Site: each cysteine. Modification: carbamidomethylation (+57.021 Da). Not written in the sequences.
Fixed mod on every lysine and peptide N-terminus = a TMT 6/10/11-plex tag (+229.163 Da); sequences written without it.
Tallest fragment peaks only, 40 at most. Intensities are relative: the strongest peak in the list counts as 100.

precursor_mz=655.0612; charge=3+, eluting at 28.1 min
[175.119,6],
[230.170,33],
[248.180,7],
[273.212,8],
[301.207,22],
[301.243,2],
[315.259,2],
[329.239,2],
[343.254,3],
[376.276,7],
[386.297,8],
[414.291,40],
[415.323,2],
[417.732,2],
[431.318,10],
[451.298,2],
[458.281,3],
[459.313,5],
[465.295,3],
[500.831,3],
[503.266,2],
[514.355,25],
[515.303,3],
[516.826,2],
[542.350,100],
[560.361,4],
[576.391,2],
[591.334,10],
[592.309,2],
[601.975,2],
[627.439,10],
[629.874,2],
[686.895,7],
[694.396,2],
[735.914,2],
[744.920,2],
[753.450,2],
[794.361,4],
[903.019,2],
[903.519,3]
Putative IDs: {"LDKNVTEETVK": "90%"}
Molecular formula: C78[13C]12H154N17[15N]3O27
Precursor error: +0.6 ppm
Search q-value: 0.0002
Organism: Rattus norvegicus
Neutral mass: 1962.162 Da
Residues whose order the peaks leave open: K3-N4, V5-E7
Explained peaks:
376.276 → y1
576.391 → y3
753.450 → y9++
343.254 → b1
458.281 → b2
465.295 → b4++
629.874 → b7++
694.396 → b8++
744.920 → b9++
735.914 → b9-H2O++
315.259 → a1
230.170 → cleaved tag

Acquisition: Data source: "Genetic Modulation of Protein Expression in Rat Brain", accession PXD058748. The sample was prepared from Rattus norvegicus. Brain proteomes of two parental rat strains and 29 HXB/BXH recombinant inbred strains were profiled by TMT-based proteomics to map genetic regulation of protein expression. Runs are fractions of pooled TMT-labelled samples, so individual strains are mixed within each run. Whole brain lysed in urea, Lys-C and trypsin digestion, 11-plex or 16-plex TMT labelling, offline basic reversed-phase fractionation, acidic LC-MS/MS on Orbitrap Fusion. Recorded for this sample: material: whole brain. enzyme=trypsin. Fragmentation: HCD; instrument: Orbitrap Fusion.